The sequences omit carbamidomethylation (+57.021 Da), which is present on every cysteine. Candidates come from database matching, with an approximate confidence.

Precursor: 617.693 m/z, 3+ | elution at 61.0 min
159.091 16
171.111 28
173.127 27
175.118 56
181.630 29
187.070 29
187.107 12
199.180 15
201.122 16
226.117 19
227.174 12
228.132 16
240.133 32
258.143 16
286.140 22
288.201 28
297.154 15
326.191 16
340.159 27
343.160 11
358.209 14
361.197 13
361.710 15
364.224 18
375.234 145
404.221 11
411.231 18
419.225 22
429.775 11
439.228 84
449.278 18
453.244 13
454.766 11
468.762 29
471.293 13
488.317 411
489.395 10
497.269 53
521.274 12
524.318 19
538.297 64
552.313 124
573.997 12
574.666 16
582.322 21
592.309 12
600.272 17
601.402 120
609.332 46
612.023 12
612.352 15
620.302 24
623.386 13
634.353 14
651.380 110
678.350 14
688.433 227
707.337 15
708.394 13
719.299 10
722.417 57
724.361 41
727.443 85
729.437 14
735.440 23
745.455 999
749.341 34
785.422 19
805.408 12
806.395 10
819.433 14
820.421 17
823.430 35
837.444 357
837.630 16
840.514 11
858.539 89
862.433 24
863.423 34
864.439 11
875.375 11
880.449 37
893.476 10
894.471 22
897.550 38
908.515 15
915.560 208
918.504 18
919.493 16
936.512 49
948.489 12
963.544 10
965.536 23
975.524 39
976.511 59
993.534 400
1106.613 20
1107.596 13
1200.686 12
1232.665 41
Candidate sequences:
  IPQNVVADVGIGSIISLR | 95%
Elemental formula: C82H143N23O25 | Calculated mass: 1850.0625 Da | Share of listed intensity explained: 84% | Cleavages seen: 14 of 17 | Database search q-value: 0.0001 | Protein match: Dolichyl-phosphate-mannose--protein mannosyltransferase 1 (PMT1, P33775) | Position in protein: 319-336 | Order not fixed by the main ion series: I1-N4
Marked peaks: int(VA) 171.111, int(SI-CO) 173.127, y1 175.118, int(AD) 187.070, int(II-CO) 199.180, int(SI) 201.122, int(PQ) 226.117, int(II) 227.174, int(GIG) 228.132, int(IGS-H2O) 240.133, int(IGS) 258.143, int(VAD) 286.140, y2 288.201, int(PQN) 340.159, int(ADVG) 343.160, y3-NH3 358.209, y7-H2O^2 364.224, y3 375.234, y8^2 429.775, int(PQNV) 439.228, y9-H2O^2 449.278, b4 453.244, y4-NH3 471.293, y4 488.317, a5 524.318, int(PQNVV) 538.297, b5 552.313, y5 601.402, int(PQNVVA) 609.332, prec-NH3^3 612.023, prec-NH3^3 13C 612.352, a6 623.386, b6-NH3 634.353, b6 651.380, y6 688.433, b7 722.417, y7-H2O 727.443, y7 745.455, b8-H2O 819.433, b8-NH3 820.421, b8 837.444, y8 858.539, y9-H2O 897.550, a9 908.515, y9 915.560, b9-H2O 918.504, b9-NH3 919.493, b9 936.512, a10 965.536, b10-H2O 975.524, b10-NH3 976.511, b10 993.534, b11 1106.613, y12 1200.686, b13-H2O 1232.665

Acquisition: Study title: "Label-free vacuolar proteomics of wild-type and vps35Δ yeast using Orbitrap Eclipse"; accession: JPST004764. The analysed material came from Saccharomyces cerevisiae. Sample conditions: strain: BY4741; material: isolated vacuoles; genotype: vps35 deletion; time: stationary phase. Proteins were proteolysed with trypsin. Peptides were fragmented with HCD and the spectra were recorded on Orbitrap Eclipse.